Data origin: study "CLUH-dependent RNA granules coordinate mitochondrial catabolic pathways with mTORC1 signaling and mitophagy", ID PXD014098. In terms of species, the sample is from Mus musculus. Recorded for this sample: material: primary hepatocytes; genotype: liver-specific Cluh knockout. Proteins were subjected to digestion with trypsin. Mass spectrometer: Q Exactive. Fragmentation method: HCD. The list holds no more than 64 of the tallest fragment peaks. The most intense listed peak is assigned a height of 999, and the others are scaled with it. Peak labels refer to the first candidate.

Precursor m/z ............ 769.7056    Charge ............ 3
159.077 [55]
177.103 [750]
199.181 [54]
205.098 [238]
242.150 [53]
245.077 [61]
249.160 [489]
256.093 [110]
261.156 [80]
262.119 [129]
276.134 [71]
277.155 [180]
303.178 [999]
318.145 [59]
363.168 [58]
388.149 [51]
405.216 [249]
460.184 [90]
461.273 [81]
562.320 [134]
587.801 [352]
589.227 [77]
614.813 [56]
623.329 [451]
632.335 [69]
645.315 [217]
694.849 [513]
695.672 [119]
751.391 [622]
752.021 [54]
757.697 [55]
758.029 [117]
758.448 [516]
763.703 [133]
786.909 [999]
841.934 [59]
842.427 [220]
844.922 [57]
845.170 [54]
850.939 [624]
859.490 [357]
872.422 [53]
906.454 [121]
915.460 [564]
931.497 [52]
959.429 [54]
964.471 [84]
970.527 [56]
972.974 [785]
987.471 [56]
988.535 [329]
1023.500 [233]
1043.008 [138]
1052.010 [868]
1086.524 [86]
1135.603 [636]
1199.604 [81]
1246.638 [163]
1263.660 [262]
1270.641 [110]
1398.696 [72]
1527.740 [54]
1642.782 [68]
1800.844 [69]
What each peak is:
  303.178 y2
  786.909 y14^2
  1052.010 y19^2
  972.974 y17^2
  177.103 a2
  850.939 y15^2
  751.391 y13^2
  915.460 y16^2
  694.849 y12^2
  587.801 y10^2
  205.098 b2
  1023.500 y18^2
  842.427 y15-NH3^2
  645.315 y11^2
  1043.008 y19-H2O^2
  763.703 p-H2O^3
  262.119 b3
  906.454 y16-H2O^2
  460.184 b5-H2O
  589.227 b6-H2O
  245.077 DE internal
  841.934 y15-H2O^2
  363.168 b4
  844.922 b16^2
  159.077 GT internal
  959.429 y8-NH3
Possible sequences:
1. GFGTDEQAIVDVVSNRSNDQR | 0.99
Chemical formula: C94H151N31O37; Monoisotopic mass: 2306.0887 Da; Bonds covered: 12 of 20; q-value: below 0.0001; Precursor neutral mass: 2306.095 Da
Looks chimeric with: YIQFETPVTSINK (2+), giving y2 261.156, b2 277.155, b3 405.216, y4 461.273, y5 562.320, y8 859.490, y9 988.535, y10 1135.603, y11 1263.660